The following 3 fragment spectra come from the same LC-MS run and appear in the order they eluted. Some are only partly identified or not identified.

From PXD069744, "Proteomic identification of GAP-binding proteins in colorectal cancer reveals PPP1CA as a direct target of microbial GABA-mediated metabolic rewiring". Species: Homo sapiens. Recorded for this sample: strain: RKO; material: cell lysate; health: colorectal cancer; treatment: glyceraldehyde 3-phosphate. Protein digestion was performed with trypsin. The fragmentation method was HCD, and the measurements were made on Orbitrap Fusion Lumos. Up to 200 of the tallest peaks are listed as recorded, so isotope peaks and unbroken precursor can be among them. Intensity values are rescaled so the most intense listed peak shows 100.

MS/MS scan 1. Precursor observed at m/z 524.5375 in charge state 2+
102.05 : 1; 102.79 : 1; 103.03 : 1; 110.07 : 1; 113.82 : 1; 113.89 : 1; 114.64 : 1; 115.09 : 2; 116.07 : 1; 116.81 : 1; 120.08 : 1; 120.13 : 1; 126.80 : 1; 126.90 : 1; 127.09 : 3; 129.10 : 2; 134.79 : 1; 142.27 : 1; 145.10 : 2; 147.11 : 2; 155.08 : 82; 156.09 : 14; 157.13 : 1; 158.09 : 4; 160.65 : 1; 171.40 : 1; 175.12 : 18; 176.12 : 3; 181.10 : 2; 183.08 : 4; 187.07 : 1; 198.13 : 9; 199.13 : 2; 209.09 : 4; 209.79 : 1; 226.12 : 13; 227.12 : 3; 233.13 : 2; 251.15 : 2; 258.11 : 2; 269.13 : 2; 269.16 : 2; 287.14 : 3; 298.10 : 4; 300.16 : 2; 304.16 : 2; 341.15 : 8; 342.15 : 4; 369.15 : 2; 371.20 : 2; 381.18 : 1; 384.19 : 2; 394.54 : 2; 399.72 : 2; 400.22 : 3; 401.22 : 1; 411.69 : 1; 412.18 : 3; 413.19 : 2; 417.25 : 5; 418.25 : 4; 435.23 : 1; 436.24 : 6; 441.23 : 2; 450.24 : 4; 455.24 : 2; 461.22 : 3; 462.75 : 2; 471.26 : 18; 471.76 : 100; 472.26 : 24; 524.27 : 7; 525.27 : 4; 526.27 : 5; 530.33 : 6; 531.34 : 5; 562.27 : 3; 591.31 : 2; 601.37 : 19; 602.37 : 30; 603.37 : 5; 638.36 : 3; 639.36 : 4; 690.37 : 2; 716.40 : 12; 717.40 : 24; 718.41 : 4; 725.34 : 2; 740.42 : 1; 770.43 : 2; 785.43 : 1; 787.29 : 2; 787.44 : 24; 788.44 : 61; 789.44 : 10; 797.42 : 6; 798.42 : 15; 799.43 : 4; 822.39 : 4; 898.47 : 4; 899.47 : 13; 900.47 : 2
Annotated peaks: none made
Shortlist: unknown

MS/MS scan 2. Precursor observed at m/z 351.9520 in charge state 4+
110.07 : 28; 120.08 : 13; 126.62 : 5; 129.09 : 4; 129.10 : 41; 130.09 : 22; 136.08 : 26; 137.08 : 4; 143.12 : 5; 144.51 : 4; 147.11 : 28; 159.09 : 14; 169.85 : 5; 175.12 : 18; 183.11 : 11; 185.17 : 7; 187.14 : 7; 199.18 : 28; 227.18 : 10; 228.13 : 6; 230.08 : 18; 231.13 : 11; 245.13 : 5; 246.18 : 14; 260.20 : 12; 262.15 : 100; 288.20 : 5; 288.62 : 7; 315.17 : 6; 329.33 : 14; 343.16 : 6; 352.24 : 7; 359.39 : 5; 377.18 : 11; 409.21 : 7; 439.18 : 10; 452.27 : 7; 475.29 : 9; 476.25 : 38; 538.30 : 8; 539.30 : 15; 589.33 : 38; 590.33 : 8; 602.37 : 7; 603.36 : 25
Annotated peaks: none made
Shortlist: no peptide assigned

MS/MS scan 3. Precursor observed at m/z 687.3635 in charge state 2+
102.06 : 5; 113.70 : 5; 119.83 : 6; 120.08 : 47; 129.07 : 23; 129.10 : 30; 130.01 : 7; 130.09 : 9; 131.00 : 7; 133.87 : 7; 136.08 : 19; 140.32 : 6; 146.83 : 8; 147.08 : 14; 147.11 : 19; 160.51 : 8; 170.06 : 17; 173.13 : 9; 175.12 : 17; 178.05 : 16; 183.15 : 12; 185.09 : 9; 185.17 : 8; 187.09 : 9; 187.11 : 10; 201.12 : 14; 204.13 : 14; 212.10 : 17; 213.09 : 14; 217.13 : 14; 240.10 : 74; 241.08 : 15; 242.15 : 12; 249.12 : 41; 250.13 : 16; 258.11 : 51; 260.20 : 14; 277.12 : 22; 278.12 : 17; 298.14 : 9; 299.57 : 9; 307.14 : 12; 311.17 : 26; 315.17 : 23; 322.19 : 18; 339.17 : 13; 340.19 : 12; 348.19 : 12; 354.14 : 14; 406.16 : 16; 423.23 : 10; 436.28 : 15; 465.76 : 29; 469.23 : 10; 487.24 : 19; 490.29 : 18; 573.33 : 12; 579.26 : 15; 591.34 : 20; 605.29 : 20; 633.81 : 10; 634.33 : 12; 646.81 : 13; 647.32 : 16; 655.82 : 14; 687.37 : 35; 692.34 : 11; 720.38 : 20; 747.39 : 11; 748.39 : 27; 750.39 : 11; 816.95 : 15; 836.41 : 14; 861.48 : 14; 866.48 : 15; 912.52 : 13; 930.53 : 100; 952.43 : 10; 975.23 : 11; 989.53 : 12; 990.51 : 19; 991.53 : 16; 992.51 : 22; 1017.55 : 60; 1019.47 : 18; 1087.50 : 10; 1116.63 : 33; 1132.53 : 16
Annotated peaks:
y1 +K	147.11
y4 +TLE	490.29
y5 +T	591.34
y6 +E	720.38
y8 +PL	930.53
y8 2+	465.76
y9 +S	1017.55
y10 +V	1116.63
b2 +EQ	258.11
y1-H2O	129.10
y1-NH3	130.09
y5-H2O	573.33
y8-H2O	912.52
b2-H2O	240.10
b2-NH3	241.08
b3-H2O	339.17
a1	102.06
p 2+	687.37
int. QVS	315.17
int. PLE	340.19
Shortlist:
* EQVSPLETTLEK | fairly confident, 90%
Precursor mass error: +2.8 ppm; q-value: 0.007